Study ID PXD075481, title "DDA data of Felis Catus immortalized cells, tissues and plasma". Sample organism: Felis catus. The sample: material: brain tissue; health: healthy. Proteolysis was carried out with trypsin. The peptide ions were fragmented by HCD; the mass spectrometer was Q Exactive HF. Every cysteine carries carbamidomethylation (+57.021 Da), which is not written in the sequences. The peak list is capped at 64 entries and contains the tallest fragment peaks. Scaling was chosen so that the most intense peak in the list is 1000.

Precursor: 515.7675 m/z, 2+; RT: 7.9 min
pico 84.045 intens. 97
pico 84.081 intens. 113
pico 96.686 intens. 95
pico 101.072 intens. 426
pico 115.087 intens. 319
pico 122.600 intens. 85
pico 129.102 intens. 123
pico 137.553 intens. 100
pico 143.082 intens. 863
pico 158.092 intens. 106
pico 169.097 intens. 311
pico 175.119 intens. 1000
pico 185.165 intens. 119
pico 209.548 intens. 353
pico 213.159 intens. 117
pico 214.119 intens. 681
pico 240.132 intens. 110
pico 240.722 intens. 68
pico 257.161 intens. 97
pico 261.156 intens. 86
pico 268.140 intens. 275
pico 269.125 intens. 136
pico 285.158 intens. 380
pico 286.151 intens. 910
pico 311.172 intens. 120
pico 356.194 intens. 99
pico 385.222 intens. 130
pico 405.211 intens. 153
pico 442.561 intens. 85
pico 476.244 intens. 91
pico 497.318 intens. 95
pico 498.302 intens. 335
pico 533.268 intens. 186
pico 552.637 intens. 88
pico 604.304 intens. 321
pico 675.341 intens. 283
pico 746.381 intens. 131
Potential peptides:
- AAAAAAAGAGSGGK, probability 0.99
Mods: none
Chemical formula: C41H71N15O16
Calculated monoisotopic mass: 1029.5203 Da
Error: +0.1 ppm
Matched intensity: 43%
Bonds covered: 9 of 13
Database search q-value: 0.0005
Organism: Felis catus
Neutral mass: 1029.520 Da
Stretches of unproven order: G10-S11, G12-K14
Matched peaks:
- 84.081: imm. K-NH3
- 115.087: a2
- 129.102: y1-H2O
- 143.082: b2
- 214.119: b3
- 257.161: a4
- 261.156: y3
- 285.158: b4
- 356.194: b5
- 405.211: y5
- 476.244: y6
- 533.268: y7
- 604.304: y8
- 675.341: y9
- 746.381: y10